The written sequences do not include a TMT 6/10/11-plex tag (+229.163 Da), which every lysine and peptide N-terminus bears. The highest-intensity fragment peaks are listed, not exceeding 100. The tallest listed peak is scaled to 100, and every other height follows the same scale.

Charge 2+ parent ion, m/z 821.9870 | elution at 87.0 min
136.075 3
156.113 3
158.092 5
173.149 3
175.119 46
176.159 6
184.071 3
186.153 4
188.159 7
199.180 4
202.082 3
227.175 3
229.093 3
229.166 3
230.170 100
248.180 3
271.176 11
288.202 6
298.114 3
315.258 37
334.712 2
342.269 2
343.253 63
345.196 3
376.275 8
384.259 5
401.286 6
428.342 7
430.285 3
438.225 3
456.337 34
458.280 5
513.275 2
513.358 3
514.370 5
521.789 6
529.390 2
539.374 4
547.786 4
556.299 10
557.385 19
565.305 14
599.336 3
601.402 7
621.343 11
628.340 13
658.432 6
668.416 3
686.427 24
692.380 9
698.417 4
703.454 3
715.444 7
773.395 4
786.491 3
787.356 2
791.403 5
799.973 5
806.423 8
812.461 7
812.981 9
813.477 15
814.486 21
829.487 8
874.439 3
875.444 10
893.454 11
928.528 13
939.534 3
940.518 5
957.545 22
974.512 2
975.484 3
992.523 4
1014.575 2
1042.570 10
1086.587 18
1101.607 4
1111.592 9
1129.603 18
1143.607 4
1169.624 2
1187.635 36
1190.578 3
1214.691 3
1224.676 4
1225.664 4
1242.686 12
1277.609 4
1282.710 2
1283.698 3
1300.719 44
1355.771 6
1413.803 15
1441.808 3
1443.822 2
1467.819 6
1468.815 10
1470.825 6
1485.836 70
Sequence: LLTEQNNSLLLR (prob. 99%)
Molecular formula: C69[13C]4H128N19[15N]O22
Share of listed intensity explained: 69%
Cleavages seen: 11 of 11
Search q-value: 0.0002
Neutral mass: 1641.959 Da
Residues the ladder does not order: none
Peak identities:
| m/z | ion |
|---|---|
| 158.092 | y1-NH3+ |
| 175.119 | y1+ |
| 184.071 | internal NS-H2O |
| 199.180 | internal LL-CO |
| 202.082 | internal NS |
| 227.175 | internal LL |
| 229.093 | internal NN |
| 230.170 | intact tag |
| 271.176 | y2-NH3+ |
| 288.202 | y2+ |
| 315.258 | a1+ |
| 343.253 | b1+ |
| 384.259 | y3-NH3+ |
| 401.286 | y3+ |
| 428.342 | a2+ |
| 456.337 | b2+ |
| 514.370 | y4+ |
| 529.390 | a3+ |
| 539.374 | b3-H2O+ |
| 557.385 | b3+ |
| 601.402 | y5+ |
| 658.432 | a4+ |
| 668.416 | b4-H2O+ |
| 686.427 | b4+ |
| 698.417 | y6-NH3+ |
| 715.444 | y6+ |
| 786.491 | a5+ |
| 812.461 | y7-NH3+ |
| 812.981 | precursor-H2O++ |
| 813.477 | precursor-NH3++ |
| 814.486 | b5+ |
| 829.487 | y7+ |
| 928.528 | b6+ |
| 939.534 | y8-H2O+ |
| 940.518 | y8-NH3+ |
| 957.545 | y8+ |
| 1014.575 | a7+ |
| 1042.570 | b7+ |
| 1086.587 | y9+ |
| 1101.607 | a8+ |
| 1111.592 | b8-H2O+ |
| 1129.603 | b8+ |
| 1169.624 | y10-H2O+ |
| 1187.635 | y10+ |
| 1214.691 | a9+ |
| 1224.676 | b9-H2O+ |
| 1225.664 | b9-NH3+ |
| 1242.686 | b9+ |
| 1282.710 | y11-H2O+ |
| 1283.698 | y11-NH3+ |
| 1300.719 | y11+ |
| 1355.771 | b10+ |

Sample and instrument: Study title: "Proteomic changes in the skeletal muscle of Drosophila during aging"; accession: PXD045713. Taxonomy: Drosophila melanogaster. The protease here was trypsin. The instrument in this experiment was Orbitrap Fusion; ions were fragmented by HCD.